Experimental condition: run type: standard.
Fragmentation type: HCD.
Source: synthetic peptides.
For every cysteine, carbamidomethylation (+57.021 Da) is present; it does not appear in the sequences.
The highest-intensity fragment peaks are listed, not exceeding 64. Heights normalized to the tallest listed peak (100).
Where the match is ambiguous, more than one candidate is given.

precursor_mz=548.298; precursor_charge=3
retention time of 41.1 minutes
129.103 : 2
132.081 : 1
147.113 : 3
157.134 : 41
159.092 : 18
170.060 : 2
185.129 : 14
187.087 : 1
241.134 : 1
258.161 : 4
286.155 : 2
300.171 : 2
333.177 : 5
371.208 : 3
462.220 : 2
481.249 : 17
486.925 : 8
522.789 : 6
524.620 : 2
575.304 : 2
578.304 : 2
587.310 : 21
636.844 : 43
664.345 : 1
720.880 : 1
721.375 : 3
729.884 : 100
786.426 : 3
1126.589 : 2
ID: ALWVEERALLEGEK, firm, 99%
Modifications: none
Formula: C74H119N19O23
Monoisotopic mass: 1641.8726 Da
Neutral mass: 1641.872 Da
Peak assignments: {"y1-H2O": 129.103, "y1": 147.113, "a2": 157.134, "W immonium": 159.092, "b2": 185.129, "int(WV-CO)": 258.161, "int(WV)": 286.155, "int(LW)": 300.171, "y3": 333.177, "b3": 371.208, "y4": 462.220, "y12³⁺": 486.925, "y9²⁺": 522.789, "y13³⁺": 524.620, "y5": 575.304, "y10-H2O²⁺": 578.304, "y10²⁺": 587.310, "y11²⁺": 636.844, "y12-H2O²⁺": 720.880, "y12-NH3²⁺": 721.375, "y12²⁺": 729.884, "y13²⁺": 786.426}